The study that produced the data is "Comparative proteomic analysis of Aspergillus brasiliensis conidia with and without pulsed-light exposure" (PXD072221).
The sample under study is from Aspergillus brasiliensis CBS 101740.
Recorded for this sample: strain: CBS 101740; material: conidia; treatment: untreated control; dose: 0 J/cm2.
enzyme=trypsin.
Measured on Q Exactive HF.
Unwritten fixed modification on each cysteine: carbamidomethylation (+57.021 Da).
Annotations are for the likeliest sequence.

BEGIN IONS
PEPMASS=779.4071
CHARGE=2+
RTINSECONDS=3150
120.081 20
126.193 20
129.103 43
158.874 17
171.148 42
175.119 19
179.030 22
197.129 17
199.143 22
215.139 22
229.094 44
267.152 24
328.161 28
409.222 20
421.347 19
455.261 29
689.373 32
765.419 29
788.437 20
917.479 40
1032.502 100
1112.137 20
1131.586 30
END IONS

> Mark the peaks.
y1 +R 175.119, y6 689.373, y7 +V 788.437, y8 +E 917.479, y9 +D 1032.502, y10 +V 1131.586, b2 +VV 199.143, b4-H2O 409.222, a2 171.148, internal NN 229.094, internal VNN 328.161

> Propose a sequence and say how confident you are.
VVNNVDEVCGIIAR
Assignment confidence: high
Runners-up: none in contention

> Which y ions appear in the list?
y1, y6, y7, y8, y9 and y10.

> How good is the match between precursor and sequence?
We calculate m/z 779.4063, so the error is +1.0 ppm.